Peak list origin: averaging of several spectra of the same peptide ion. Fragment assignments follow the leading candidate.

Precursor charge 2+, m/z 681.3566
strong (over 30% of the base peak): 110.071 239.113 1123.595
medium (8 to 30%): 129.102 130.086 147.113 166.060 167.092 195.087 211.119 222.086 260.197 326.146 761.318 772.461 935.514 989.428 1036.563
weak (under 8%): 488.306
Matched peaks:
ion	m/z
immonium H	110.071
y1-H2O	129.102
y1-NH3	130.086
y1	147.113
a2	211.119
b2	239.113
y2	260.197
b3	326.146
y4	488.306
b7	761.318
y7	772.461
y8	935.514
b9	989.428
y9	1036.563
y10	1123.595
Best hit: THSTYGNIDLLK (confidence 0.99)
PTMs: none; Chemical formula: C60H96N16O20; Backbone bonds with an ion: 9 of 11; Source protein: Putative dimethyl sulfoxide reductase chain YnfE (ynfE, P77374); Protein positions: 698-709

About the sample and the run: The sample comes from Escherichia coli. Which fragmentation method? HCD.